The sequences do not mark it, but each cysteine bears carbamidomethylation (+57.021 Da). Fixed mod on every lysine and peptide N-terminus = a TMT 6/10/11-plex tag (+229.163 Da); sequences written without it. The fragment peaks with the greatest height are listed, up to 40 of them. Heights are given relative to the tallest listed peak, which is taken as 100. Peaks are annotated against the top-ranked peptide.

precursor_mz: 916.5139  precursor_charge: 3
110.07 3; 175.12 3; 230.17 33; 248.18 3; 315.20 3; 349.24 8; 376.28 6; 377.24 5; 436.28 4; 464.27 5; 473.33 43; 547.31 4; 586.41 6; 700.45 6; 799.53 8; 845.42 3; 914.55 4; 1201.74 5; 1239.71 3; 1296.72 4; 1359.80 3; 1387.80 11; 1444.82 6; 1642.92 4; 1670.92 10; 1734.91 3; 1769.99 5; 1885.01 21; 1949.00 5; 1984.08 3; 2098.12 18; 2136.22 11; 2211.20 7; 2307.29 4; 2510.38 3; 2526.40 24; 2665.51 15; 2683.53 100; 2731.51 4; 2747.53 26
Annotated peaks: 473.33 y2; 230.17 tag ion; 2747.53 p; 1885.01 b14-CH4SO; 2098.12 b16-CH4SO; 1387.80 b9-CH4SO; 1670.92 b12-CH4SO; 799.53 y5; 349.24 a1; 2211.20 b17-CH4SO; 376.28 y1; 700.45 y4; 1444.82 b10-CH4SO; 586.41 y3; 464.27 b2; 1201.74 b7-CH4SO; 377.24 b1; 1949.00 b14; 1769.99 b13-CH4SO; 436.28 a2; 547.31 b3-CH4SO; 914.55 y6; 2307.29 y18-CH4SO; 1984.08 b15-CH4SO; 1734.91 b12; 1239.71 y9
Assignment: FSM[+15.9949]PSLKGEGPEVDVNLPK (0.99)
Molecular formula: C115[13C]12H206N25[15N]3O36S
Calculated monoisotopic mass: 2746.5184 Da
Mass error: +0.5 ppm
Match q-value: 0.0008
Protein: Neuroblast differentiation-associated protein AHNAK (AHNAK, Q09666)
Neutral mass: 2746.520 Da

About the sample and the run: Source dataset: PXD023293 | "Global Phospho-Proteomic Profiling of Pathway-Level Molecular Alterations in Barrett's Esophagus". The sample derives from Homo sapiens. Experimental condition: material: esophageal biopsy; multiplexed: Barrett's esophagus, paired adjacent normal and non-Barrett's control biopsies. The digesting enzyme was trypsin. The mass spectrometer used for acquisition was Q Exactive HF-X. Where isotope peaks gave a fragment's charge, it was converted to its singly charged m/z.